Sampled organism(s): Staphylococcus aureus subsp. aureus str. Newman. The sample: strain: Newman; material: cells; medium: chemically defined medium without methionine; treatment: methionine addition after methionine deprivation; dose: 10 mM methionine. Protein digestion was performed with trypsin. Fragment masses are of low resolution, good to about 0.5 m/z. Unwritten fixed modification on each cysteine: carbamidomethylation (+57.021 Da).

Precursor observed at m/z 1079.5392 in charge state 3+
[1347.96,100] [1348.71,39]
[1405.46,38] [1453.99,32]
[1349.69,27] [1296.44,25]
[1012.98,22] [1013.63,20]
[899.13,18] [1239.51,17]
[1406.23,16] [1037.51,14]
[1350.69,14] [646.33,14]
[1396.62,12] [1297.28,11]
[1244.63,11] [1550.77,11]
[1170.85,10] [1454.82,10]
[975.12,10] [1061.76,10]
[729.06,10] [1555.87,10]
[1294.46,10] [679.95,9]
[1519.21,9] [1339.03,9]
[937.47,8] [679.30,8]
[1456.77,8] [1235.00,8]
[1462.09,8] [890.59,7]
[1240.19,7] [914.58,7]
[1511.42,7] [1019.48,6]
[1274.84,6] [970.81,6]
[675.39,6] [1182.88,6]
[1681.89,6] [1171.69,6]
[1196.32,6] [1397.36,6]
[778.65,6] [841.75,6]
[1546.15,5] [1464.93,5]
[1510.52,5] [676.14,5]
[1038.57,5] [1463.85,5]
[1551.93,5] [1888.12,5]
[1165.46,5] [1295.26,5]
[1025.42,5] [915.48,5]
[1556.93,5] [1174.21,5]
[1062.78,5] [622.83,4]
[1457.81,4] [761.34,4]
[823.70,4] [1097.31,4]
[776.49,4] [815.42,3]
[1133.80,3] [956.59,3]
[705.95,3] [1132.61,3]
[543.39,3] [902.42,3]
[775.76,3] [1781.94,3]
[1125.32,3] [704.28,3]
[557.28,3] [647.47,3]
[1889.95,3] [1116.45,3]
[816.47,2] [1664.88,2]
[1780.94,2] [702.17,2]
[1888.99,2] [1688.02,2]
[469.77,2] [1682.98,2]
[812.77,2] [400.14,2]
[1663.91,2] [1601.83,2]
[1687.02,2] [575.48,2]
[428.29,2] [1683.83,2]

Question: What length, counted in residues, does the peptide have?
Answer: A total of 29 residues.

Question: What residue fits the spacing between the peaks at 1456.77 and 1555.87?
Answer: That is a gap of 99.10, so it matches valine (V) (residue mass 99.07).

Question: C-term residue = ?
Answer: K (lysine).

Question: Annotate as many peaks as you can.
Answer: 1347.96 y24(2+), 1405.46 y25(2+), 1453.99 b26(2+), 1349.69 y12, 1296.44 b23(2+), 1012.98 y27(3+), 899.13 y24(3+), 1037.51 y9, 1350.69 y12 iso1, 646.33 y6, 1244.63 b11, 1550.77 y14, 1170.85 y21(2+), 975.12 y26(3+), 1061.76 y19(2+), 729.06 b13(2+), 1555.87 b14, 1519.21 y27(2+), 937.47 y25(3+), 679.30 b12(2+), 1456.77 b13, 1019.48 y9-18, 675.39 y12(2+), 1681.89 y15, 778.65 b14(2+), 1464.93 y13 iso1, 1038.57 y9 iso1, 1463.85 y13, 1551.93 y14 iso1, 1888.12 b17, 1556.93 b14 iso1, 1174.21 b21(2+), 622.83 b11(2+), 1457.81 b13 iso1, 761.34 y7, 1097.31 y20(2+), 543.39 b5, 1781.94 y16 iso1, 557.28 y5-18, 647.47 y6 iso1, 1780.94 y16, 1888.99 b17 iso1, 1688.02 b15 iso1, 1682.98 y15 iso1, 1687.02 b15, 428.29 b4

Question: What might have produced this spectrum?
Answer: SINIDPEKFAELVVMSNPSKFEDAEDIAK 99%

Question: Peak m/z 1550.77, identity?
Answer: The ion y14 gives the peak at m/z 1550.77; it corresponds to the last 14 residues (SNPSKFEDAEDIAK), charge 1+.

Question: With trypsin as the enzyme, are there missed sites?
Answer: The enzyme failed to cut after K8 and K20, giving a count of 2.